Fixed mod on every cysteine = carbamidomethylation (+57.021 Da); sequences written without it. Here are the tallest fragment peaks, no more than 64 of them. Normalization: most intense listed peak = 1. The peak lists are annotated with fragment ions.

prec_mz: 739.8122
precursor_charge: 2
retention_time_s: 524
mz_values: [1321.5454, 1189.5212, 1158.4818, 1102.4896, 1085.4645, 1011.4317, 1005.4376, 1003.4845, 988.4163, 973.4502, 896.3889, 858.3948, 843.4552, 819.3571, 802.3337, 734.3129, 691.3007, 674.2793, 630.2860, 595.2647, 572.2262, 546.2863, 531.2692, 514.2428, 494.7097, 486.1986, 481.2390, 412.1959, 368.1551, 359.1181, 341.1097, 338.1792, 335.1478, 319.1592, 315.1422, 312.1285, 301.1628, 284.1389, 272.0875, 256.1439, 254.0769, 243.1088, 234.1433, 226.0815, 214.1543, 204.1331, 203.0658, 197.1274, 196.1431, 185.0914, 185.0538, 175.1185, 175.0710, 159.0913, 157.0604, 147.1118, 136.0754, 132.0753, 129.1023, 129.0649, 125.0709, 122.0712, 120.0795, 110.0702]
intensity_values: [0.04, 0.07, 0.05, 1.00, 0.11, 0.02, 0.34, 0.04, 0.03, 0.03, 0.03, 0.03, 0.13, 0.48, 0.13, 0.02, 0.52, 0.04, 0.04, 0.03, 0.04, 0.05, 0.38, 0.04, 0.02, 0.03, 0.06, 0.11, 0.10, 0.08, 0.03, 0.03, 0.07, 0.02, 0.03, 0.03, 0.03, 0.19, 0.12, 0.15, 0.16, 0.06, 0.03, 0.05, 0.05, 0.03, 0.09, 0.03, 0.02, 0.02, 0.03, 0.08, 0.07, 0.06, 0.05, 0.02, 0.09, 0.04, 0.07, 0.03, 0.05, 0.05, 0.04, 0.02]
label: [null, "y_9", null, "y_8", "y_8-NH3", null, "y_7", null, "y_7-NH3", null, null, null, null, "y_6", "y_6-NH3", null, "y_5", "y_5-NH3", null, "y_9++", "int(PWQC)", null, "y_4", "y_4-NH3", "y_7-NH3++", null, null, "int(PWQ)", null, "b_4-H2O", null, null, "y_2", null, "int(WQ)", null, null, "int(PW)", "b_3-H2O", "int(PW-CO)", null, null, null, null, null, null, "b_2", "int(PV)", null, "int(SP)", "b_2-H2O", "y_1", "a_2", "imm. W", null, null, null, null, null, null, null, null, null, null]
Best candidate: DSSSPWQCPVCR
Estimated confidence: 99%
Modified residues: only the fixed ones | Monoisotopic mass: 1477.6078 Da | Mass error: +1.4 ppm | Intensity explained: 72% | Bond coverage: 9 of 11 | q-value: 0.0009 | Residues the ladder does not order: D1-S2, P9-V10

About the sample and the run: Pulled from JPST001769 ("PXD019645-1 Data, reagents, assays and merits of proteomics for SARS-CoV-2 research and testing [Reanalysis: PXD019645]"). Digestion: trypsin. The instrument in this experiment was Orbitrap Fusion Lumos.